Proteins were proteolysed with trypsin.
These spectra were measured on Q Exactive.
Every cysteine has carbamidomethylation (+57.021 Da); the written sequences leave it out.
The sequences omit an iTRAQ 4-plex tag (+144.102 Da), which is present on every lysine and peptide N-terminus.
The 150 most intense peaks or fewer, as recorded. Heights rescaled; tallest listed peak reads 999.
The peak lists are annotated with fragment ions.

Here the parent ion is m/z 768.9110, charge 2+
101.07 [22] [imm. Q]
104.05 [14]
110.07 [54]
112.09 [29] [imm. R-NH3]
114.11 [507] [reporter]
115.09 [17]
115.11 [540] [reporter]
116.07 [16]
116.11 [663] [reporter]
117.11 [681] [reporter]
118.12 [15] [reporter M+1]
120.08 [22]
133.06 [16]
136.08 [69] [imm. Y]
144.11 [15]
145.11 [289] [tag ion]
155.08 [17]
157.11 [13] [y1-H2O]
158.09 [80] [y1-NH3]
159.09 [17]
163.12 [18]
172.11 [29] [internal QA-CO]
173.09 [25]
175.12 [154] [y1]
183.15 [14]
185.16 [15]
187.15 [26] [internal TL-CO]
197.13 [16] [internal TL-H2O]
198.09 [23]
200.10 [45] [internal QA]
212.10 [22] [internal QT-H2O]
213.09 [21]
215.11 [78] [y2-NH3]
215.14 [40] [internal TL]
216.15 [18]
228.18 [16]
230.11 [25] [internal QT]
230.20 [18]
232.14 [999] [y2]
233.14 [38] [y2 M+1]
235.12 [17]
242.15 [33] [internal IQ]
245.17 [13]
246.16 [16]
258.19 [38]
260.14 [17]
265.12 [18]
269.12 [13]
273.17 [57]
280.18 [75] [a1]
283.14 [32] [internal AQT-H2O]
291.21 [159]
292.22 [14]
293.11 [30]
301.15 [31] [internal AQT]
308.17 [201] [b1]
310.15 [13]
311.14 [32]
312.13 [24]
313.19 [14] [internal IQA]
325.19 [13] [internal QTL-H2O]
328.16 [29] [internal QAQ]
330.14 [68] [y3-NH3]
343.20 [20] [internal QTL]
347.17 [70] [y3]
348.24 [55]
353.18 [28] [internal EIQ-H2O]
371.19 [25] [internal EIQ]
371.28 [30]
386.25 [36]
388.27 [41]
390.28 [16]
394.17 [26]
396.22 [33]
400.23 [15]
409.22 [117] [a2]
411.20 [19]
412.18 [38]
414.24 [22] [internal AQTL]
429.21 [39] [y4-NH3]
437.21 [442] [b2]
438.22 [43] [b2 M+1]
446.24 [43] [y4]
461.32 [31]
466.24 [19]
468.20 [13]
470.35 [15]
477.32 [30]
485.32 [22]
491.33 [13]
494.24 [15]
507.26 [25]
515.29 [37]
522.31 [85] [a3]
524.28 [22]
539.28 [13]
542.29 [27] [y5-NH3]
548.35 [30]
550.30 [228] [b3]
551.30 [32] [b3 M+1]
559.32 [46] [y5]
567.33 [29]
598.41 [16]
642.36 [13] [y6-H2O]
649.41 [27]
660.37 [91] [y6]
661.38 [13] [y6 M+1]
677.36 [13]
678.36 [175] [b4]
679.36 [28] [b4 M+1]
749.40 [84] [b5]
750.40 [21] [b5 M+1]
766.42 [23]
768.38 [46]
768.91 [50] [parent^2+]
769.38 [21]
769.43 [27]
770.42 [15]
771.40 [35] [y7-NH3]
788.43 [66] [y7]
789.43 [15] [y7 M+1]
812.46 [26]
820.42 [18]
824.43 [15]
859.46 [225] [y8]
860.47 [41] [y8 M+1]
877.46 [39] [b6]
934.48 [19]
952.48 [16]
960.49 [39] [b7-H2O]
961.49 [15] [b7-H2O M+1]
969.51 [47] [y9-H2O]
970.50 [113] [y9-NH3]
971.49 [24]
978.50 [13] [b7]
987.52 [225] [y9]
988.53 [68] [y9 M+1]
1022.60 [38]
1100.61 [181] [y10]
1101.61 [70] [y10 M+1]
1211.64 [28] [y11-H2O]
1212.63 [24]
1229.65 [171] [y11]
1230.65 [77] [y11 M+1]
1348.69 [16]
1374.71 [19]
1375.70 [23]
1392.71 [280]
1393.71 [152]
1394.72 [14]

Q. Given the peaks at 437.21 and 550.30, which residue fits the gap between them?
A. Observed 113.09, residue mass 113.08, matched to leucine or isoleucine (L/I).

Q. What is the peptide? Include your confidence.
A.
1. YEIQAQTLVDGR [99%]

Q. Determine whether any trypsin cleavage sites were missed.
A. No.

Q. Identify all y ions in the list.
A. y1, y2, y3, y4, y5, y6, y7, y8, y9, y10 and y11.

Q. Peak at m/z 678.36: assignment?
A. The peak at m/z 678.36 is the ion b4, which here means the first 4 residues (YEIQ), charge 1+.